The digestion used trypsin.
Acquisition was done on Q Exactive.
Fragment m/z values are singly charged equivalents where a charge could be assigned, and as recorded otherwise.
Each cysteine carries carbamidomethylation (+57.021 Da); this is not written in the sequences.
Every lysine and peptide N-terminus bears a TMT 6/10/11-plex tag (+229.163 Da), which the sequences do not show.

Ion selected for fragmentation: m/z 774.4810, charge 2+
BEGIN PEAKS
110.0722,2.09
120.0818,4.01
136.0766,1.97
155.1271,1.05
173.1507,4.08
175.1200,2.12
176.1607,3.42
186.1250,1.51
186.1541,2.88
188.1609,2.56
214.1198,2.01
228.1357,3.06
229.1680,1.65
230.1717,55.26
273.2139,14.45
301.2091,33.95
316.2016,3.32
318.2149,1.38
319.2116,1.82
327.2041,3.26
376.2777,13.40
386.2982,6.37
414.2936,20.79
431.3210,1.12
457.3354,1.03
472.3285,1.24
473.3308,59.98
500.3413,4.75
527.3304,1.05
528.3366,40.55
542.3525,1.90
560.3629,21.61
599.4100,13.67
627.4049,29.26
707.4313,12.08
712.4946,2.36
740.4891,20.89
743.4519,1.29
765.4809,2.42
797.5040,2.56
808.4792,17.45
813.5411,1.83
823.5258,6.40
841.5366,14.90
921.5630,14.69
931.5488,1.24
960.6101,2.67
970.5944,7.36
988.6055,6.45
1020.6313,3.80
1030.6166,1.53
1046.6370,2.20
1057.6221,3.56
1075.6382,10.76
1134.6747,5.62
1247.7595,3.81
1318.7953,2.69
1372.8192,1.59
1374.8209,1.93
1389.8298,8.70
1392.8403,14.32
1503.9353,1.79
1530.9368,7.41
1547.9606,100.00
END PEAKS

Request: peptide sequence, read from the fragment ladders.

For precursor m/z 774.4810 and charge 2+: neutral mass 1546.947 Da.

Reading the y ions from the C-terminus, with water plus a proton (19.018) as the start:
y1 376.2777: +357.2599 = K(+229.16)
y2 473.3308: +97.0531 = P
y3 560.3629: +87.0321 = S
y4 707.4313: +147.0684 = F
y5 808.4792: +101.0479 = T
y6 921.5630: +113.0838 = L/I
y7 1020.6313: +99.0683 = V
y8 1134.6747: +114.0434 = N
y9 1247.7595: +113.0848 = L/I
Mass difference, last y ion to MH+: 300.20 = A with the terminal +229.16

b ladder (N-terminus first), start = proton (1.007):
b1 301.2091: +300.2018 = A with the terminal +229.16
b2 414.2936: +113.0845 = L/I
b3 528.3366: +114.0430 = N
b4 627.4049: +99.0683 = V
b5 740.4891: +113.0842 = L/I
b6 841.5366: +101.0475 = T
b7 988.6055: +147.0689 = F
b8 1075.6382: +87.0327 = S
End of the b ladder to MH+ - H2O: 454.31 = possibly K(+229.16) + P (order not shown)

The matching peptide is ALNVLTFSPK; 1546.949 Da is its calculated mass. The mass differences alone cannot distinguish L from I.

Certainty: 99%
Peak assignments: 120.08: imm F, 186.13: internal NV-28, 214.12: internal NV, 228.14: internal LN, 230.17: intact tag, 273.21: a1, 301.21: b1, 327.20: internal LNV, 376.28: y1, 386.30: a2, 414.29: b2, 473.33: y2, 500.34: a3, 528.34: b3, 542.35: y3-18, 560.36: y3, 599.41: a4, 627.40: b4, 707.43: y4, 712.49: a5, 740.49: b5, 765.48: parent-18^2, 808.48: y5, 813.54: a6, 823.53: b6-18, 841.54: b6, 921.56: y6, 960.61: a7, 970.59: b7-18, 988.61: b7, 1020.63: y7, 1057.62: b8-18, 1075.64: b8, 1134.67: y8, 1247.76: y9, 1547.96: parent